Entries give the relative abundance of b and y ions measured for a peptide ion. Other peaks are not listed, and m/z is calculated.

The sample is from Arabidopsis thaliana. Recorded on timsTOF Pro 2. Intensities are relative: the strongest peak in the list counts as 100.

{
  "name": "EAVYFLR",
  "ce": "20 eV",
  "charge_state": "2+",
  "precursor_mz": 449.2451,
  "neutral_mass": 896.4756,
  "data": [[768.440, 49, "y6"], [697.403, 53, "y5"], [598.335, 43, "y4"], [435.271, 100, "y3"], [288.203, 57, "y2"]]
}

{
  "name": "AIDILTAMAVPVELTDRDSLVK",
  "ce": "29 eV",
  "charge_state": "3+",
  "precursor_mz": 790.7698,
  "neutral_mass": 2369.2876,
  "data": [[1093.590, 36, "y20^2+"], [1036.077, 100, "y19^2+"], [979.535, 64, "y18^2+"], [922.993, 96, "y17^2+"], [872.469, 85, "y16^2+"], [836.951, 59, "y15^2+"], [627.371, 70, "b6"], [588.317, 92, "y10^2+"], [526.324, 52, "b5"], [446.297, 45, "y4"], [300.155, 82, "b3"]]
}

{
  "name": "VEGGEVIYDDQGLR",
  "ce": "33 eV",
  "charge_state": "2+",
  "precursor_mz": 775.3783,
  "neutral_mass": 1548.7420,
  "data": [[1321.638, 63, "y12"], [1205.532, 31, "b11"], [1078.553, 35, "y9"], [979.484, 59, "y8"], [962.447, 44, "b9"], [866.400, 88, "y7"], [847.420, 62, "b8"], [703.337, 100, "y6"], [684.356, 31, "b7"], [588.310, 81, "y5"], [571.272, 47, "b6"], [473.283, 27, "y4"], [472.204, 61, "b5"], [345.224, 83, "y3"], [343.161, 40, "b4"]]
}

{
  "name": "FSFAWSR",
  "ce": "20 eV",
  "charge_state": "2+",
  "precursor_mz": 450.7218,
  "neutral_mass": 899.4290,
  "data": [[753.368, 13, "y6"], [666.336, 54, "y5"], [519.267, 98, "y4"], [448.230, 21, "y3"], [235.108, 100, "b2"]]
}

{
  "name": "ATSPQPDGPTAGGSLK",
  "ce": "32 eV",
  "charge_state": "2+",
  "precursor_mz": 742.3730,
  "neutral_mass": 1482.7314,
  "data": [[1224.622, 28, "y13"], [1023.474, 78, "b11"], [999.511, 49, "y11"], [787.431, 62, "y9"], [697.315, 33, "b7"], [633.357, 7, "y7"], [485.235, 44, "b5"], [357.177, 32, "b4"], [260.197, 100, "y2"]]
}

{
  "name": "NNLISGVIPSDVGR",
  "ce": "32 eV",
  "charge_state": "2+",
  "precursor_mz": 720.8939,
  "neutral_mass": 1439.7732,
  "data": [[1099.611, 67, "y11"], [995.552, 95, "b10"], [986.527, 100, "y10"], [899.495, 77, "y9"], [842.473, 78, "y8"], [743.405, 100, "y7"], [698.383, 52, "b7"], [630.321, 52, "y6"], [599.315, 59, "b6"], [542.293, 50, "b5"], [455.261, 84, "b4"], [342.177, 70, "b3"]]
}

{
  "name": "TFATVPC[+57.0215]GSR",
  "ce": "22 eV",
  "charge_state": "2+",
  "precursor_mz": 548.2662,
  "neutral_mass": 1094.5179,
  "data": [[994.477, 31, "y9"], [847.409, 47, "y8"], [777.360, 17, "b7"], [776.372, 72, "y7"], [675.324, 29, "y6"], [576.256, 100, "y5"], [520.277, 36, "b5"], [421.208, 47, "b4"], [320.160, 48, "b3"], [249.123, 63, "b2"]]
}